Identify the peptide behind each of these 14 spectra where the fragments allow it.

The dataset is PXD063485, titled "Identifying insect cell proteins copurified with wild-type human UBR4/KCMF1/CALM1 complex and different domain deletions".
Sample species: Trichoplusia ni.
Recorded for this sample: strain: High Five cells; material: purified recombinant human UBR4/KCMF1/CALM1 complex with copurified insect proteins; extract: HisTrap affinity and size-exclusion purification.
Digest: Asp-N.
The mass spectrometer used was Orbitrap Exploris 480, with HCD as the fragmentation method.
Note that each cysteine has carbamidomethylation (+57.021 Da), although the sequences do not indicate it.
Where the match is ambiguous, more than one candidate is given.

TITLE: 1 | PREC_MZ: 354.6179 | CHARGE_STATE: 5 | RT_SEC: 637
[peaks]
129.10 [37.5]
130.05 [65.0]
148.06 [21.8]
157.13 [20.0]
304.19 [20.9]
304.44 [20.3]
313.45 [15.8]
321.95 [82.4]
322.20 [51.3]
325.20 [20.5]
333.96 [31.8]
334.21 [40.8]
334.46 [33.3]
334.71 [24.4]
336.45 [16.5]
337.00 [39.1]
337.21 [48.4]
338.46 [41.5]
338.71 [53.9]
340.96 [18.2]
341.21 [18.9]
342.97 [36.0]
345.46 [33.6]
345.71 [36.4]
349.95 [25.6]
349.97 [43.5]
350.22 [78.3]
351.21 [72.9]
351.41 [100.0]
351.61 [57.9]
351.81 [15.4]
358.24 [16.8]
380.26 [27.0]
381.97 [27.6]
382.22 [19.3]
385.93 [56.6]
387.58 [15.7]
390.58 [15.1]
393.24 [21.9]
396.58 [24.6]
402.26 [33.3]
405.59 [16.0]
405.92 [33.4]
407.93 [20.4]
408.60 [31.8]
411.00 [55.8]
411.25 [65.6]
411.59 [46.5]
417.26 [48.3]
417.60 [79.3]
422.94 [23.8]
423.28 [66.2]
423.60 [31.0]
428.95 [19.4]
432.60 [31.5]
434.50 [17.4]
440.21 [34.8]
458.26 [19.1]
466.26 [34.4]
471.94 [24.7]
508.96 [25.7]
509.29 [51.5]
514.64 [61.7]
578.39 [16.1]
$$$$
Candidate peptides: unidentified

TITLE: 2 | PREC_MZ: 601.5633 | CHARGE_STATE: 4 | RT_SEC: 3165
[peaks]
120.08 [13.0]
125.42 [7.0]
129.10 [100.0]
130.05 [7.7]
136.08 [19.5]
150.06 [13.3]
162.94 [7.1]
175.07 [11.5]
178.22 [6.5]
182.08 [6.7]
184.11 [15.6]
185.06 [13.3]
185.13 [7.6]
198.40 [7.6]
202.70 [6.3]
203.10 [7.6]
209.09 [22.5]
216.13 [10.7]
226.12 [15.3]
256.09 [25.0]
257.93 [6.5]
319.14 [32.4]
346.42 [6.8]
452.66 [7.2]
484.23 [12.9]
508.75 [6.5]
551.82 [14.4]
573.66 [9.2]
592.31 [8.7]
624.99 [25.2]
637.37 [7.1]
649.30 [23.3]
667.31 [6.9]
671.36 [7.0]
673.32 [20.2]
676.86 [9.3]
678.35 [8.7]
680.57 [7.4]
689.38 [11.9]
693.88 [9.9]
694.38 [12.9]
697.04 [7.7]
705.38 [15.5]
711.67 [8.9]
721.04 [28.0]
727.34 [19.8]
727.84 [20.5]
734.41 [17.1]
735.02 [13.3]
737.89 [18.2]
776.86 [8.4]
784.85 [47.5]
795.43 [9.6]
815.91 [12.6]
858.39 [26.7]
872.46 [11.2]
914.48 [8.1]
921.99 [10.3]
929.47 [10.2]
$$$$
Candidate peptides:
  DSLEVEKQSNVTKEKREPTVS: 90%
Theoretical neutral mass: 2402.2289 Da
Source protein: Uncharacterized protein LOC113494485 (LOC113494485, A0A7E5VK52)
Peak labels:
175.07 → a2
185.06 → b2-H2O
508.75 → b9 2+
637.37 → y11 2+
673.32 → b6
694.38 → y12 2+
734.41 → y19 3+
737.89 → y13 2+
921.99 → y16-NH3 2+
929.47 → b8

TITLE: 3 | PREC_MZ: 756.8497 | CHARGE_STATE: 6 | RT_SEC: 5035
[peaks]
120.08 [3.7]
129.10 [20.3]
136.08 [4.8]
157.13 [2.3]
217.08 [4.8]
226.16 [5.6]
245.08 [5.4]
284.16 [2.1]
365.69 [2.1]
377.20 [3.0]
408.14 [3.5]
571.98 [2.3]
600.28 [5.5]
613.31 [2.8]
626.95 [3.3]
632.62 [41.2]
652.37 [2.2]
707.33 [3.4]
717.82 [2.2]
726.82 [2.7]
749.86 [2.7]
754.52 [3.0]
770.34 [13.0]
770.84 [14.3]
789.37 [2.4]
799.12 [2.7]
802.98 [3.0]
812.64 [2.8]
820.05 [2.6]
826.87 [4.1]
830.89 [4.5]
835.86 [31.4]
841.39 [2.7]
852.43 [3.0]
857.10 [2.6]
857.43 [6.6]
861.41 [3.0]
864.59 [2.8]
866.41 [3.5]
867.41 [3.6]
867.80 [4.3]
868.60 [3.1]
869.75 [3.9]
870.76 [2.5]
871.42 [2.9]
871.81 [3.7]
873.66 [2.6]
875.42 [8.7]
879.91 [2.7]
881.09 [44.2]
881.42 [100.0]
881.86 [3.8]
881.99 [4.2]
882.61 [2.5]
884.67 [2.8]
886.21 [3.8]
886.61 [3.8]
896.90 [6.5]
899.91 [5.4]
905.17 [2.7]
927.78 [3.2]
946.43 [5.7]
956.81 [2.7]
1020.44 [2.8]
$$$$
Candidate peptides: unidentified

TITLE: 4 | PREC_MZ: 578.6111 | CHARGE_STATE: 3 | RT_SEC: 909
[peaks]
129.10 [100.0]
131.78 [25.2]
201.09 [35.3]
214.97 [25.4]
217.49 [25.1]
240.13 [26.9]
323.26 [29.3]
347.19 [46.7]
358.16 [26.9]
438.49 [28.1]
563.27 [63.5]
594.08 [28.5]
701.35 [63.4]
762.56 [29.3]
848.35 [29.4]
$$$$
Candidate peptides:
  DKKEEAPANSTSEKEA: 60%
Peak labels:
201.09 → y2-H2O
240.13 → int APA
347.19 → y3
563.27 → y5
701.35 → b6
848.35 → y8-NH3

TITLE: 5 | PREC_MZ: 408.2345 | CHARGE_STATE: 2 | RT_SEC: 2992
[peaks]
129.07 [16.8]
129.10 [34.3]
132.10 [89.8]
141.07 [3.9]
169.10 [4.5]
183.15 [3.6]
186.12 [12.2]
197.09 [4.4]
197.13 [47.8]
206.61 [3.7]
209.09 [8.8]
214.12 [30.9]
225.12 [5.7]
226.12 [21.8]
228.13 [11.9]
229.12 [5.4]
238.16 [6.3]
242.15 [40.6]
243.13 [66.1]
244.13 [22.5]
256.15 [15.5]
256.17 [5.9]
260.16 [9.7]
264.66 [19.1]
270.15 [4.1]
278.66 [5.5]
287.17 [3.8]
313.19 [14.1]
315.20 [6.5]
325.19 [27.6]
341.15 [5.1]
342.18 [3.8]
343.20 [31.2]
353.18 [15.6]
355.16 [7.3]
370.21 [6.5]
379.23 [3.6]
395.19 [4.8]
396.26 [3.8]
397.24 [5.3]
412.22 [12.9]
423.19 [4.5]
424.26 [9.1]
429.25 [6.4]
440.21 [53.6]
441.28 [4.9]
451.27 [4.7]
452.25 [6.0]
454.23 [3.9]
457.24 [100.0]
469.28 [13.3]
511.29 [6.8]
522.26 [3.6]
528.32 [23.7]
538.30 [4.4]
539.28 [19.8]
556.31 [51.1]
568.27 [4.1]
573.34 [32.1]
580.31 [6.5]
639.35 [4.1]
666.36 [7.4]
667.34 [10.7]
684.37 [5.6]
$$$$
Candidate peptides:
  DKVNVQL: 85%
Theoretical neutral mass: 814.4549 Da
Source protein: Ankyrin repeat domain-containing protein 17 isoform X1 (LOC113496677, A0A7E5VUF2)
Peak labels:
132.10 → y1
186.12 → int VN-CO
214.12 → int VN
226.12 → b2-H2O
228.13 → int VQ
229.12 → b4 2+
242.15 → y2-H2O
243.13 → y2-NH3
244.13 → b2
260.16 → y2
270.15 → b5-NH3 2+
278.66 → b5 2+
313.19 → int VNV
315.20 → a3
325.19 → b3-H2O
342.18 → int NVQ
343.20 → b3
429.25 → a4
440.21 → b4-NH3
441.28 → int KVNV
457.24 → b4
528.32 → a5
538.30 → b5-H2O
539.28 → b5-NH3
556.31 → b5
666.36 → b6-H2O
667.34 → b6-NH3
684.37 → b6

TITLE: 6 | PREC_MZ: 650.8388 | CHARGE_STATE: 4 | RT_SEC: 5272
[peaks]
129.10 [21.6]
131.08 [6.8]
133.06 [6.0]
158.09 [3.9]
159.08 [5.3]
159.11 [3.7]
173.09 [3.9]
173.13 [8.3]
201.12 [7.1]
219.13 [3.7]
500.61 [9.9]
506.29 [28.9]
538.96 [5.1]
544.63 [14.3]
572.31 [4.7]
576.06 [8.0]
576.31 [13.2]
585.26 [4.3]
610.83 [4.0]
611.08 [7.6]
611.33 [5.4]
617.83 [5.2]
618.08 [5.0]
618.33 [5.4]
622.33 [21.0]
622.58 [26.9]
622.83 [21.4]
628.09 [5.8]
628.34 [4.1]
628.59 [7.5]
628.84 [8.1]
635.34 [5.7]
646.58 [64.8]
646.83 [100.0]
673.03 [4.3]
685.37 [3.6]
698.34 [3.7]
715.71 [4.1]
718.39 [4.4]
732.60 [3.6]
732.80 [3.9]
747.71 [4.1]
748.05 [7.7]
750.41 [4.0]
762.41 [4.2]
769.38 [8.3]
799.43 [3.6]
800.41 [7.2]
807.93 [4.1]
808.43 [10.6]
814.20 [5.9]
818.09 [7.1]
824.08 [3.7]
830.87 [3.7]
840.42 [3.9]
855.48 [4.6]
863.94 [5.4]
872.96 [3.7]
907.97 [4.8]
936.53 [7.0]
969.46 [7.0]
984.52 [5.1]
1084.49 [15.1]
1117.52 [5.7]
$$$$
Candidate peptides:
  [Acetyl]-AADREIAAEDSIRVVCRFRPLN: 90%
Theoretical neutral mass: 2599.3289 Da
Source protein: Kinesin-like protein (LOC113504608, A0A7E5WR31)
Peak labels:
133.06 → y1
506.29 → y12 3+
544.63 → y13 3+
572.31 → y9-NH3 2+
576.06 → y19 4+
576.31 → y19 4+ isotope
585.26 → b5
611.33 → y15 3+
622.58 → y21 4+
622.83 → y21 4+ isotope
646.58 → precursor-NH3 4+
646.83 → precursor-NH3 4+ isotope
698.34 → b6
715.71 → y18 3+
750.41 → y12-NH3 2+
769.38 → b7
807.93 → y13-NH3 2+
840.42 → b8
907.97 → y15-NH3 2+
969.46 → b9
1084.49 → b10

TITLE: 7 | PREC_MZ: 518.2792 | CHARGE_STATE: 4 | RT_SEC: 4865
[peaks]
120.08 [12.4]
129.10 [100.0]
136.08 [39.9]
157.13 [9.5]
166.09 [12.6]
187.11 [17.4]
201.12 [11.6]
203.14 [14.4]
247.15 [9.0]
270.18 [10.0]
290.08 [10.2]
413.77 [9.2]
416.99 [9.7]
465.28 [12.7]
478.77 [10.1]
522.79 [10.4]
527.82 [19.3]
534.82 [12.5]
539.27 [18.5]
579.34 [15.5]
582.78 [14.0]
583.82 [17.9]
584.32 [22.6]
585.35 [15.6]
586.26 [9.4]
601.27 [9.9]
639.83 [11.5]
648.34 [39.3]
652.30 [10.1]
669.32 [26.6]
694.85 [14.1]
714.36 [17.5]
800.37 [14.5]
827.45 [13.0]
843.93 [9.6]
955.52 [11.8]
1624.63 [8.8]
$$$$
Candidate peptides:
  DVKPDNMLIDKYGHLKLA: 90%
Theoretical neutral mass: 2069.0979 Da
Source protein: Rho-associated protein kinase let-502 (LOC113493196, A0A7E5VF05)
Peak labels:
136.08 → imm. Y
187.11 → a2
203.14 → y2
465.28 → y8 2+
522.79 → y9 2+
579.34 → y10 2+
652.30 → b6-NH3
669.32 → b6
800.37 → b7

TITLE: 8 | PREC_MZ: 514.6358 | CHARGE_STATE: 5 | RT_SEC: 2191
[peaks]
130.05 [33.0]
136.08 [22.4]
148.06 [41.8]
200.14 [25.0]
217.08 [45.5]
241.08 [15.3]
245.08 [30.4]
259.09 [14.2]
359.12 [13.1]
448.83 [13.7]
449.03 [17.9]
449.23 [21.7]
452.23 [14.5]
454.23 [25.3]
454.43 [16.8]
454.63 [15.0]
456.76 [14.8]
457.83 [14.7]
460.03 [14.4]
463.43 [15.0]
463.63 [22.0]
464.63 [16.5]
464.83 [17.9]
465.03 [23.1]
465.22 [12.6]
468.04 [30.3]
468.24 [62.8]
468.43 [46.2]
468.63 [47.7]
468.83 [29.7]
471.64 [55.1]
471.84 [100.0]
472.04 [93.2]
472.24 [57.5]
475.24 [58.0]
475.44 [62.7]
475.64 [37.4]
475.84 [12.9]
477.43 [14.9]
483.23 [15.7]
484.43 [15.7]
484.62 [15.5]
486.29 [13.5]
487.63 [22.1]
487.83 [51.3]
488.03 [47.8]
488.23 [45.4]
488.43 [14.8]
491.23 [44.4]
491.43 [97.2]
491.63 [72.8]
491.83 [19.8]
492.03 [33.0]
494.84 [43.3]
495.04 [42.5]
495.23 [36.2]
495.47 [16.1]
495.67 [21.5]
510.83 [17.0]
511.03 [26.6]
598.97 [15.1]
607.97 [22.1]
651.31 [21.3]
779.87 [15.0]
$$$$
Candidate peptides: no peptide assigned

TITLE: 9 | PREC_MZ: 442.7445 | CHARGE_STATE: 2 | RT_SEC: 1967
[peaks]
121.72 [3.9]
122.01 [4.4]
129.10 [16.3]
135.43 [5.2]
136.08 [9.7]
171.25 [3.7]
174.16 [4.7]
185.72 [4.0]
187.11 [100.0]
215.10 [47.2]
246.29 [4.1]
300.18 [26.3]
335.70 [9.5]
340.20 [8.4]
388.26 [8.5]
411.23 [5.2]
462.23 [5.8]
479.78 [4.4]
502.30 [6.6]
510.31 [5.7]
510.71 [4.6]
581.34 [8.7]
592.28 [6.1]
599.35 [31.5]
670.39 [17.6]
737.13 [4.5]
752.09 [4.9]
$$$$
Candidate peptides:
  DVAPNKGLA: 95%
Theoretical neutral mass: 883.4763 Da
Source protein: E3 ubiquitin-protein ligase RBBP6 isoform X1 (LOC113491973, A0A7E5V9P8)
Peak labels:
187.11 → a2
215.10 → b2
300.18 → y6 2+
335.70 → y7 2+
340.20 → int PNK
388.26 → y4
411.23 → int APNK
502.30 → y5
510.31 → int PNKGL
599.35 → y6
670.39 → y7

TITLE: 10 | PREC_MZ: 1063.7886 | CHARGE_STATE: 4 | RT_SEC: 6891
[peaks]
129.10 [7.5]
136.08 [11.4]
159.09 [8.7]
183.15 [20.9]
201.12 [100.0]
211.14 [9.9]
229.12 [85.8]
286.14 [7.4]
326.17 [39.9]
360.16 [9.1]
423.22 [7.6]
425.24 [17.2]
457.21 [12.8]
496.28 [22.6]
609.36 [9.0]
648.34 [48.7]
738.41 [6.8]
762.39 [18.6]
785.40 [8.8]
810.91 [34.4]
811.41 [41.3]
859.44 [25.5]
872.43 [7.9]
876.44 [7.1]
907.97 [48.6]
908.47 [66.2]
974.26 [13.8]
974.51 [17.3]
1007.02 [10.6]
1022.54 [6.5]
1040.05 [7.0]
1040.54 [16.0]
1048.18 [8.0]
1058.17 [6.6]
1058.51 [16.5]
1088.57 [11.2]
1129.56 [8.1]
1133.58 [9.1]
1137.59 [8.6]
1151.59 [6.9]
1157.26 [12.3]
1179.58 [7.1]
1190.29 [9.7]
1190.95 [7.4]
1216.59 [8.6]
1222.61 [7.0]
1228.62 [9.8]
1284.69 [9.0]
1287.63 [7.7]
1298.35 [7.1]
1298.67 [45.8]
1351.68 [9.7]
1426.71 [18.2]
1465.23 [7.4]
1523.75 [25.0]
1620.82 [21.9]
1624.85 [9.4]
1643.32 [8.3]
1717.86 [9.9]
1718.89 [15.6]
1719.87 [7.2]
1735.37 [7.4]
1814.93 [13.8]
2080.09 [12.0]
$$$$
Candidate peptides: no peptide assigned

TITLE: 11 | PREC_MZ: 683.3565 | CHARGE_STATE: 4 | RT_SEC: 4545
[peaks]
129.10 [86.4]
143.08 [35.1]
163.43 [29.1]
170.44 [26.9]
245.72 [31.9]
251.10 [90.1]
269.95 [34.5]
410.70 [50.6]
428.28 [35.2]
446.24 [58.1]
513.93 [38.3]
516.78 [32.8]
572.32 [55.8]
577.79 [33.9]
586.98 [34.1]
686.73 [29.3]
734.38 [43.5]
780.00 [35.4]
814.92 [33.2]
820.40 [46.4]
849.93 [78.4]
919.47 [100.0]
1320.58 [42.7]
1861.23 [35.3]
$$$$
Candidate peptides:
  DYGIRNTVLASVAKCHASEIANKAAA: 60%
Peak labels:
143.08 → y2-H2O
251.10 → a2
410.70 → b7 2+
516.78 → b9 2+
820.40 → b7
849.93 → y17 2+
919.47 → b8

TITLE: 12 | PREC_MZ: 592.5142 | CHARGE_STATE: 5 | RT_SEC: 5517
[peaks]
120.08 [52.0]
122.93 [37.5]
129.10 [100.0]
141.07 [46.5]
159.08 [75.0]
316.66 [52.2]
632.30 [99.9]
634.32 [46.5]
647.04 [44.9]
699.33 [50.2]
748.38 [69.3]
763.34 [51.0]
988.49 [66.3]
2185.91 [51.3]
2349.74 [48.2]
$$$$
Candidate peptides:
  DKIVFITEIINRHEYVPKMPSRSDA: 60%
Peak labels:
120.08 → imm. F
316.66 → y6 2+
632.30 → y6
748.38 → y19 3+
763.34 → y7
988.49 → y9

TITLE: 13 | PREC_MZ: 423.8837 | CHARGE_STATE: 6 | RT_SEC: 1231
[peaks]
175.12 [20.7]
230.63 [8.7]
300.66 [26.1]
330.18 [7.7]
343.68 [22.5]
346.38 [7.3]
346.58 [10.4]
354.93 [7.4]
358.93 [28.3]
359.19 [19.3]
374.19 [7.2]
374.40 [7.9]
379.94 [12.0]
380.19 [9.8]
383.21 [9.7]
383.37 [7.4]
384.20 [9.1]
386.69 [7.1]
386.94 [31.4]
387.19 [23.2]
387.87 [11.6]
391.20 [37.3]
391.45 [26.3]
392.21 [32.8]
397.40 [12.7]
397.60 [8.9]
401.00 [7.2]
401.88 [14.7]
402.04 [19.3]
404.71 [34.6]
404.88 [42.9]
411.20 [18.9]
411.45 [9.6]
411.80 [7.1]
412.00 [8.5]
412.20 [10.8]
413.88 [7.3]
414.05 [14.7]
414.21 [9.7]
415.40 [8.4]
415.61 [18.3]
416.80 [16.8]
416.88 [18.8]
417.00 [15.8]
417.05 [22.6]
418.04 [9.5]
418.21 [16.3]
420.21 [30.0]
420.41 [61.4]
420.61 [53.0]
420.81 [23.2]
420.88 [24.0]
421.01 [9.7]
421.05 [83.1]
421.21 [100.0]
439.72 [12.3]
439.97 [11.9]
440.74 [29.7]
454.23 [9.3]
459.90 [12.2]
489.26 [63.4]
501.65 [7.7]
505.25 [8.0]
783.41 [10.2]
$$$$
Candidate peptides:
  DERYRERRDREPPPPERER: 90%
Theoretical neutral mass: 2537.2596 Da
Source protein: Cleavage and polyadenylation specificity factor subunit 6 (LOC113500207, A0A7E5W943)
Peak labels:
175.12 → y1
230.63 → y3 2+
343.68 → y5 2+
383.21 → y6-H2O 2+
387.87 → b8 3+
392.21 → y6 2+
404.71 → y18 6+
404.88 → y18 6+ isotope
420.88 → precursor-H2O 6+
421.05 → precursor-NH3 6+
421.21 → precursor-NH3 6+ isotope
440.74 → y7 2+
459.90 → y11 3+
489.26 → y8 2+
783.41 → y6

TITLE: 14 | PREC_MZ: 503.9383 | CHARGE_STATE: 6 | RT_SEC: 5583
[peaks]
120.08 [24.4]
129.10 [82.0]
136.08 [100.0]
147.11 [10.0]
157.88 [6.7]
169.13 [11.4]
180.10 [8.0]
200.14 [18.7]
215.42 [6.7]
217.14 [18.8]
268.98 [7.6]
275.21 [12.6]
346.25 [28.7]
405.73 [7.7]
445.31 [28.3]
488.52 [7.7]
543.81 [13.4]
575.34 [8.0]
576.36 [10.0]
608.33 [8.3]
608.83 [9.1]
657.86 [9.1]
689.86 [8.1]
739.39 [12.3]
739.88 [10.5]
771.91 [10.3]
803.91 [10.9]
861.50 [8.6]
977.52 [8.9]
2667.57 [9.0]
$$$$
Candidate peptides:
  MLM[Oxidation]PKQNRVSIYEYLFKEGVMVAKK: 50%
  M[Oxidation]LMPKQNRVSIYEYLFKEGVMVAKK: 40%
Localization is not certain.
Source protein: 40S ribosomal protein S10 (LOC113508227, A0A7E5X3M5)
Peak labels (first sequence):
120.08 → imm. F
129.10 → y1-H2O
136.08 → imm. Y
147.11 → y1
200.14 → int AK
217.14 → a2
275.21 → y2
346.25 → y3
445.31 → y4
576.36 → y5
657.86 → b11 2+
739.39 → b12 2+
803.91 → b13 2+